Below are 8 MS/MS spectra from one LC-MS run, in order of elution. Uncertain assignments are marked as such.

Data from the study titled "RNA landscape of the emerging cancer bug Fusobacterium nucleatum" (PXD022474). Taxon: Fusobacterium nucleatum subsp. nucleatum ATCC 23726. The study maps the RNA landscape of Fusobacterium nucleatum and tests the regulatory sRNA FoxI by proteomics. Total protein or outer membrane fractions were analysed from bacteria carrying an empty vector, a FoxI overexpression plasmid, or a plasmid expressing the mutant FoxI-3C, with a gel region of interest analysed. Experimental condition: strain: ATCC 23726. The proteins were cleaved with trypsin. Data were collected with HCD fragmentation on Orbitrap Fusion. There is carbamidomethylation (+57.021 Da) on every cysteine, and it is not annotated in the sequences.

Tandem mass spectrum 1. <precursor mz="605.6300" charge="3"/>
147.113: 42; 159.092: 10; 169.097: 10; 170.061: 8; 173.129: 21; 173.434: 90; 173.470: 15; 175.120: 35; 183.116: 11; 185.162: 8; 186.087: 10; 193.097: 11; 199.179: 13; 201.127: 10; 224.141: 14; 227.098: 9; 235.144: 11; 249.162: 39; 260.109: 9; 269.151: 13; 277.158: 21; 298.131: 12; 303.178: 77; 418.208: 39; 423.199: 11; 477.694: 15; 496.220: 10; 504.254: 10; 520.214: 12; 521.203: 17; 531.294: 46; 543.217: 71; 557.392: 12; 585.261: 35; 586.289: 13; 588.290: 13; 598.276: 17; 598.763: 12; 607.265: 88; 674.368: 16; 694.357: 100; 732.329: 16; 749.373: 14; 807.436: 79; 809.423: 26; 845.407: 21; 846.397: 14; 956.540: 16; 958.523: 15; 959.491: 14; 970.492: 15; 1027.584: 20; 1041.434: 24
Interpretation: VCKDN[Deamidated]NLYLYLDGAR
Match confidence: low, 55%
Close rivals: VCKDNN[Deamidated]LYLYLDGAR [very low, 35%]
Peak identities under the best match:
147.113: 42 = ?; 159.092: 10 = ?; 169.097: 10 = ?; 170.061: 8 = ?; 173.129: 21 = ?; 173.434: 90 = ?; 173.470: 15 = ?; 175.120: 35 = y1; 183.116: 11 = ?; 185.162: 8 = ?; 186.087: 10 = ?; 193.097: 11 = ?; 199.179: 13 = ?; 201.127: 10 = ?; 224.141: 14 = ?; 227.098: 9 = ?; 235.144: 11 = ?; 249.162: 39 = ?; 260.109: 9 = b2; 269.151: 13 = ?; 277.158: 21 = ?; 298.131: 12 = ?; 303.178: 77 = y3; 418.208: 39 = y4; 423.199: 11 = b7^2+; 477.694: 15 = ?; 496.220: 10 = b8-NH3^2+; 504.254: 10 = ?; 520.214: 12 = ?; 521.203: 17 = ?; 531.294: 46 = y5; 543.217: 71 = ?; 557.392: 12 = ?; 585.261: 35 = ?; 586.289: 13 = ?; 588.290: 13 = ?; 598.276: 17 = ?; 598.763: 12 = ?; 607.265: 88 = ?; 674.368: 16 = ?; 694.357: 100 = y6; 732.329: 16 = ?; 749.373: 14 = ?; 807.436: 79 = y7; 809.423: 26 = ?; 845.407: 21 = ?; 846.397: 14 = ?; 956.540: 16 = ?; 958.523: 15 = ?; 959.491: 14 = ?; 970.492: 15 = y8; 1027.584: 20 = ?; 1041.434: 24 = ?

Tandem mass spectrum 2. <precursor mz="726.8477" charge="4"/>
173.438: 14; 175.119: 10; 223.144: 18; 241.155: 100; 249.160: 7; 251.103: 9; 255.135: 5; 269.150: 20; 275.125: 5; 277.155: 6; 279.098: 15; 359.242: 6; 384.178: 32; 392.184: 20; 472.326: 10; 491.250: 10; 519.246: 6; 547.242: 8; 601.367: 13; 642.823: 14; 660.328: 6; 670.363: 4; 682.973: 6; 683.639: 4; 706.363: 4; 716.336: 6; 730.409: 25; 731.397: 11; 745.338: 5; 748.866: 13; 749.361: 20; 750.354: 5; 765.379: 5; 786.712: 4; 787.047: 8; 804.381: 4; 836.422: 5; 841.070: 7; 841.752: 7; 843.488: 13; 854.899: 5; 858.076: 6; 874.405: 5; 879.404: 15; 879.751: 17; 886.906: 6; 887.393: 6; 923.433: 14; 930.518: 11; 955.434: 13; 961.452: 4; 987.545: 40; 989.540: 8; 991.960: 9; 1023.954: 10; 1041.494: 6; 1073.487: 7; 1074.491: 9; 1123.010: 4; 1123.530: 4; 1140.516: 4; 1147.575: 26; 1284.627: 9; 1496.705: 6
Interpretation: [Delta:H(2)C(2)]-ELDYLVVHHM[Oxidation]EPDHCGSIEELALR
Match confidence: high, 90%
Close rivals: -
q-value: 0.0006
Peak identities:
173.438: 14 = ?; 175.119: 10 = y1; 223.144: 18 = ?; 241.155: 100 = a2; 249.160: 7 = int. YL-CO; 251.103: 9 = int. DY-CO; 255.135: 5 = ?; 269.150: 20 = b2; 275.125: 5 = int. HH; 277.155: 6 = int. YL; 279.098: 15 = int. DY; 359.242: 6 = y3; 384.178: 32 = b3; 392.184: 20 = int. LDY; 472.326: 10 = y4; 491.250: 10 = int. DYLV; 519.246: 6 = a4; 547.242: 8 = b4; 601.367: 13 = y5; 642.823: 14 = y11^2+; 660.328: 6 = b5; 670.363: 4 = ?; 682.973: 6 = y17^3+; 683.639: 4 = ?; 706.363: 4 = ?; 716.336: 6 = ?; 730.409: 25 = y6; 731.397: 11 = ?; 745.338: 5 = ?; 748.866: 13 = y13^2+; 749.361: 20 = y13^2+ iso1; 750.354: 5 = ?; 765.379: 5 = ?; 786.712: 4 = y20^3+; 787.047: 8 = y20^3+ iso1; 804.381: 4 = y14-H2O^2+; 836.422: 5 = ?; 841.070: 7 = y21^3+; 841.752: 7 = ?; 843.488: 13 = y7; 854.899: 5 = y15-CH4SO^2+; 858.076: 6 = ?; 874.405: 5 = ?; 879.404: 15 = b14^2+; 879.751: 17 = ?; 886.906: 6 = y15^2+; 887.393: 6 = ?; 923.433: 14 = y16-CH4SO^2+; 930.518: 11 = y8; 955.434: 13 = y16^2+; 961.452: 4 = ?; 987.545: 40 = y9; 989.540: 8 = ?; 991.960: 9 = y17-CH4SO^2+; 1023.954: 10 = y17^2+; 1041.494: 6 = y18-CH4SO^2+; 1073.487: 7 = y18^2+; 1074.491: 9 = ?; 1123.010: 4 = y19^2+; 1123.530: 4 = ?; 1140.516: 4 = ?; 1147.575: 26 = y10; 1284.627: 9 = y11; 1496.705: 6 = y13

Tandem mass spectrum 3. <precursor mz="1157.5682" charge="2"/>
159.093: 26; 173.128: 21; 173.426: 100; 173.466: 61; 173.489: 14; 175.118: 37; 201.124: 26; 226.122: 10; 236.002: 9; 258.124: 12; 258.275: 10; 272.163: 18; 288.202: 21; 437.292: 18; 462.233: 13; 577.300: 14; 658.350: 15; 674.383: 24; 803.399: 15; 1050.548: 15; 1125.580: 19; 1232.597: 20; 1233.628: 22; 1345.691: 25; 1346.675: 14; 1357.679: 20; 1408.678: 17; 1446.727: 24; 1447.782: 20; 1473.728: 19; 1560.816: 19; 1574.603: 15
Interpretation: M[Oxidation]TDFDKLTLNVETDGSIEIR via the M+1 peak
Match confidence: high, 90%
Close rivals: -
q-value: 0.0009
Peak identities:
159.093: 26 = ?; 173.128: 21 = ?; 173.426: 100 = ?; 173.466: 61 = ?; 173.489: 14 = ?; 175.118: 37 = y1; 201.124: 26 = ?; 226.122: 10 = ?; 236.002: 9 = ?; 258.124: 12 = ?; 258.275: 10 = ?; 272.163: 18 = ?; 288.202: 21 = y2; 437.292: 18 = ?; 462.233: 13 = ?; 577.300: 14 = ?; 658.350: 15 = ?; 674.383: 24 = y6; 803.399: 15 = ?; 1050.548: 15 = ?; 1125.580: 19 = ?; 1232.597: 20 = y11; 1233.628: 22 = ?; 1345.691: 25 = y12; 1346.675: 14 = ?; 1357.679: 20 = ?; 1408.678: 17 = ?; 1446.727: 24 = y13; 1447.782: 20 = ?; 1473.728: 19 = ?; 1560.816: 19 = ?; 1574.603: 15 = ?

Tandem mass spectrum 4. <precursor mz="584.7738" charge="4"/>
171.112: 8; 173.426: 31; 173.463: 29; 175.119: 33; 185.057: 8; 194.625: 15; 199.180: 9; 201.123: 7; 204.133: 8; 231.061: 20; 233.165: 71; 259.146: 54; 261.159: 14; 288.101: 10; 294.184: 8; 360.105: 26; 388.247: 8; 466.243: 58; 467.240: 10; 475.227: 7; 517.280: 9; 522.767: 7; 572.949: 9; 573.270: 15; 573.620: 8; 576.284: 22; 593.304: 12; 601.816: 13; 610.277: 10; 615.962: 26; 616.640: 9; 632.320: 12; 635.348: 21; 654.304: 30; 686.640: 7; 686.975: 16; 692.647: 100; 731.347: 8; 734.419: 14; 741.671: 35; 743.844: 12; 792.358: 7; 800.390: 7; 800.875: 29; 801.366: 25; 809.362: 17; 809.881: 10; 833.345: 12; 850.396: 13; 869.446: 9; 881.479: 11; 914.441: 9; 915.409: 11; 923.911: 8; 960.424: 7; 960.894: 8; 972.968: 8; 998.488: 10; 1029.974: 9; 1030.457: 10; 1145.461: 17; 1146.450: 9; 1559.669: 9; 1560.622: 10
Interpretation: LFNDEVN[Deamidated]WDRDWLDEGRR
Match confidence: high, 85%
Close rivals: LFN[Deamidated]DEVNWDRDWLDEGRR [very low, 10%]
The site of the modification is ambiguous.
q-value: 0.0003
Peak identities under the best match:
171.112: 8 = ?; 173.426: 31 = ?; 173.463: 29 = ?; 175.119: 33 = y1; 185.057: 8 = ?; 194.625: 15 = y3^2+; 199.180: 9 = ?; 201.123: 7 = ?; 204.133: 8 = ?; 231.061: 20 = ?; 233.165: 71 = a2; 259.146: 54 = y4^2+; 261.159: 14 = b2; 288.101: 10 = ?; 294.184: 8 = ?; 360.105: 26 = ?; 388.247: 8 = y3; 466.243: 58 = y7^2+; 467.240: 10 = ?; 475.227: 7 = ?; 517.280: 9 = y4; 522.767: 7 = ?; 572.949: 9 = ?; 573.270: 15 = y13^3+; 573.620: 8 = ?; 576.284: 22 = ?; 593.304: 12 = ?; 601.816: 13 = y9^2+; 610.277: 10 = ?; 615.962: 26 = ?; 616.640: 9 = ?; 632.320: 12 = y5; 635.348: 21 = ?; 654.304: 30 = ?; 686.640: 7 = ?; 686.975: 16 = ?; 692.647: 100 = y16^3+; 731.347: 8 = ?; 734.419: 14 = ?; 741.671: 35 = y17^3+; 743.844: 12 = y11-NH3^2+; 792.358: 7 = ?; 800.390: 7 = ?; 800.875: 29 = y12-H2O^2+; 801.366: 25 = y12-NH3^2+; 809.362: 17 = ?; 809.881: 10 = y12^2+; 833.345: 12 = ?; 850.396: 13 = y13-H2O^2+; 869.446: 9 = ?; 881.479: 11 = ?; 914.441: 9 = y7-NH3; 915.409: 11 = y14-NH3^2+; 923.911: 8 = y14^2+; 960.424: 7 = ?; 960.894: 8 = ?; 972.968: 8 = ?; 998.488: 10 = ?; 1029.974: 9 = ?; 1030.457: 10 = ?; 1145.461: 17 = ?; 1146.450: 9 = ?; 1559.669: 9 = ?; 1560.622: 10 = ?

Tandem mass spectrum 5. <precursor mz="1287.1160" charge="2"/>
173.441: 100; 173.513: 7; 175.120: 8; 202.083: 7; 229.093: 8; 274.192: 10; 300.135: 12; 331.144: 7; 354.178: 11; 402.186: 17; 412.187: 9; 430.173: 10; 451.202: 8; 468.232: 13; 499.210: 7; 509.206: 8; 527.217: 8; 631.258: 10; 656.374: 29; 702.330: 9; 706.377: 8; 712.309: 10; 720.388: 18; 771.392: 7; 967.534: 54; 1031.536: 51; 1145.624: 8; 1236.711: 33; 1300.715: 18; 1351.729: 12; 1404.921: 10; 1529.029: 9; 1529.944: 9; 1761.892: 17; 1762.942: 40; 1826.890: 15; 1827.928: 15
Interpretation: GGNAFNSVPNEAN[Deamidated]GVIPVDM[Oxidation]LGEVR
Match confidence: low, 55%
Close rivals: GGNAFN[Deamidated]SVPNEANGVIPVDM[Oxidation]LGEVR [very low, 20%]; GGNAFNSVPN[Deamidated]EANGVIPVDM[Oxidation]LGEVR [very low, 15%]
Peak identities under the best match:
173.441: 100 = ?; 173.513: 7 = ?; 175.120: 8 = y1; 202.083: 7 = ?; 229.093: 8 = b3; 274.192: 10 = y2; 300.135: 12 = b4; 331.144: 7 = ?; 354.178: 11 = ?; 402.186: 17 = ?; 412.187: 9 = int. PNEA; 430.173: 10 = b5-NH3; 451.202: 8 = ?; 468.232: 13 = ?; 499.210: 7 = ?; 509.206: 8 = ?; 527.217: 8 = int. PNEAN[Deamidated]; 631.258: 10 = b7-NH3; 656.374: 29 = ?; 702.330: 9 = ?; 706.377: 8 = ?; 712.309: 10 = ?; 720.388: 18 = y6; 771.392: 7 = ?; 967.534: 54 = y9-CH4SO; 1031.536: 51 = y9; 1145.624: 8 = ?; 1236.711: 33 = y12-CH4SO; 1300.715: 18 = y12; 1351.729: 12 = ?; 1404.921: 10 = ?; 1529.029: 9 = ?; 1529.944: 9 = ?; 1761.892: 17 = ?; 1762.942: 40 = ?; 1826.890: 15 = ?; 1827.928: 15 = ?

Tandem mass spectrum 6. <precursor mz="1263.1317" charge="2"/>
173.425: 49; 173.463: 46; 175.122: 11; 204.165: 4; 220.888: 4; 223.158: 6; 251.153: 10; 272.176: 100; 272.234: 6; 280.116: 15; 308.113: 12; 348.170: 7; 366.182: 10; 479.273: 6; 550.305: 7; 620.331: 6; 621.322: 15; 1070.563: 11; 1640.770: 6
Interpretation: HLDIAASLTM[Oxidation]EGLHGIIDAYDPR via the M+1 peak
Match confidence: low, 60%
Close rivals: anything else [low, 40%]
Peak identities:
173.425: 49 = ?; 173.463: 46 = ?; 175.122: 11 = y1; 204.165: 4 = ?; 220.888: 4 = ?; 223.158: 6 = a2; 251.153: 10 = b2; 272.176: 100 = y2; 272.234: 6 = ?; 280.116: 15 = ?; 308.113: 12 = ?; 348.170: 7 = b3-H2O; 366.182: 10 = b3; 479.273: 6 = ?; 550.305: 7 = b5; 620.331: 6 = ?; 621.322: 15 = ?; 1070.563: 11 = ?; 1640.770: 6 = ?

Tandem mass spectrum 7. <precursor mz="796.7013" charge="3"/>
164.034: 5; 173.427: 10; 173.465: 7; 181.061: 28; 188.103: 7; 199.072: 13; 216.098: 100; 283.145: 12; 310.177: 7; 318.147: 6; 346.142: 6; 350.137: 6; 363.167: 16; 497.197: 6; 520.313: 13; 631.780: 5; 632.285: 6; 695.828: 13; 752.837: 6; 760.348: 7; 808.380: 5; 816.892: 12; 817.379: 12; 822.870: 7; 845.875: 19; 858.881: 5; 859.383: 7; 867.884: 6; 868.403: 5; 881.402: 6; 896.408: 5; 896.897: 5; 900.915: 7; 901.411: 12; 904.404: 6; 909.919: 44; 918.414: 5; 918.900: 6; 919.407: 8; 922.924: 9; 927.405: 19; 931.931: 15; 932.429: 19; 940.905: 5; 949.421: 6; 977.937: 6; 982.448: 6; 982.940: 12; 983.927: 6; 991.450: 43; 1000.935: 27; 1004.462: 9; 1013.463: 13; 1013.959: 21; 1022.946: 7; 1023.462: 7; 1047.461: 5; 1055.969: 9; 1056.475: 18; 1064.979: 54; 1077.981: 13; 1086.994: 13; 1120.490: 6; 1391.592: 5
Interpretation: SQFYGEIEAYLYQHTPLYK plus a calcium ion in place of two protons (+37.947 Da), site not determined
Match confidence: low, 40%
Close rivals: anything else [low, 60%]
Peak identities:
164.034: 5 = ?; 173.427: 10 = ?; 173.465: 7 = ?; 181.061: 28 = ?; 188.103: 7 = a2; 199.072: 13 = b2-NH3; 216.098: 100 = b2; 283.145: 12 = ?; 310.177: 7 = y2; 318.147: 6 = ?; 346.142: 6 = b3-NH3; 350.137: 6 = int. YGE; 363.167: 16 = b3; 497.197: 6 = ?; 520.313: 13 = y4; 631.780: 5 = ?; 632.285: 6 = ?; 695.828: 13 = ?; 752.837: 6 = ?; 760.348: 7 = ?; 808.380: 5 = ?; 816.892: 12 = ?; 817.379: 12 = ?; 822.870: 7 = ?; 845.875: 19 = ?; 858.881: 5 = ?; 859.383: 7 = ?; 867.884: 6 = ?; 868.403: 5 = ?; 881.402: 6 = ?; 896.408: 5 = ?; 896.897: 5 = ?; 900.915: 7 = ?; 901.411: 12 = ?; 904.404: 6 = ?; 909.919: 44 = ?; 918.414: 5 = ?; 918.900: 6 = ?; 919.407: 8 = ?; 922.924: 9 = y15-H2O^2+; 927.405: 19 = ?; 931.931: 15 = y15^2+; 932.429: 19 = y15^2+ iso1; 940.905: 5 = ?; 949.421: 6 = ?; 977.937: 6 = ?; 982.448: 6 = ?; 982.940: 12 = ?; 983.927: 6 = ?; 991.450: 43 = ?; 1000.935: 27 = ?; 1004.462: 9 = y16-H2O^2+; 1013.463: 13 = y16^2+; 1013.959: 21 = y16^2+ iso1; 1022.946: 7 = ?; 1023.462: 7 = ?; 1047.461: 5 = ?; 1055.969: 9 = ?; 1056.475: 18 = ?; 1064.979: 54 = ?; 1077.981: 13 = y17-H2O^2+; 1086.994: 13 = y17^2+; 1120.490: 6 = ?; 1391.592: 5 = ?

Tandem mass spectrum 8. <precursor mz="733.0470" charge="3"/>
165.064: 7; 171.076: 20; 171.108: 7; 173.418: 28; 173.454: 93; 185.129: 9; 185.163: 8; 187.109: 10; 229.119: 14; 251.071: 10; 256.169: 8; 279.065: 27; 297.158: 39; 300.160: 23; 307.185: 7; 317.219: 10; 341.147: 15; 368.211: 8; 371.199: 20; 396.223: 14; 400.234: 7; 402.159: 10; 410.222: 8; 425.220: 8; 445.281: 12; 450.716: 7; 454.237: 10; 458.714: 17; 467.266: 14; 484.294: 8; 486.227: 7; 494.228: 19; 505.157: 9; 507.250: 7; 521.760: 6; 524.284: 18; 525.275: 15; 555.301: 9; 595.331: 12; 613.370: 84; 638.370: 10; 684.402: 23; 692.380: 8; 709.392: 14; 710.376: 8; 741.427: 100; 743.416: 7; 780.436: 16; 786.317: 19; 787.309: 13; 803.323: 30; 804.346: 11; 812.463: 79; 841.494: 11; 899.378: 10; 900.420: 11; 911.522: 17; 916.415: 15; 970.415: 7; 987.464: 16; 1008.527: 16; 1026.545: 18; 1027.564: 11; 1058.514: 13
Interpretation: DM[Dioxidation]PENLALAALDVAGAPAQVAK
Match confidence: high, 85%
Close rivals: anything else [very low, 15%]
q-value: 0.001
Peak identities:
165.064: 7 = ?; 171.076: 20 = ?; 171.108: 7 = ?; 173.418: 28 = ?; 173.454: 93 = ?; 185.129: 9 = int. LA; 185.163: 8 = ?; 187.109: 10 = ?; 229.119: 14 = int. LD; 251.071: 10 = a2; 256.169: 8 = ?; 279.065: 27 = b2; 297.158: 39 = int. PAQ; 300.160: 23 = ?; 307.185: 7 = y6^2+; 317.219: 10 = y3; 341.147: 15 = int. PEN; 368.211: 8 = ?; 371.199: 20 = ?; 396.223: 14 = int. PAQV; 400.234: 7 = ?; 402.159: 10 = ?; 410.222: 8 = ?; 425.220: 8 = ?; 445.281: 12 = y4; 450.716: 7 = ?; 454.237: 10 = ?; 458.714: 17 = ?; 467.266: 14 = ?; 484.294: 8 = ?; 486.227: 7 = ?; 494.228: 19 = ?; 505.157: 9 = b4; 507.250: 7 = ?; 521.760: 6 = ?; 524.284: 18 = ?; 525.275: 15 = ?; 555.301: 9 = ?; 595.331: 12 = ?; 613.370: 84 = y6; 638.370: 10 = ?; 684.402: 23 = y7; 692.380: 8 = ?; 709.392: 14 = ?; 710.376: 8 = ?; 741.427: 100 = y8; 743.416: 7 = ?; 780.436: 16 = ?; 786.317: 19 = ?; 787.309: 13 = ?; 803.323: 30 = b7; 804.346: 11 = ?; 812.463: 79 = y9; 841.494: 11 = ?; 899.378: 10 = b8-NH3; 900.420: 11 = ?; 911.522: 17 = y10; 916.415: 15 = b8; 970.415: 7 = b9-NH3; 987.464: 16 = b9; 1008.527: 16 = y11-H2O; 1026.545: 18 = y11; 1027.564: 11 = ?; 1058.514: 13 = ?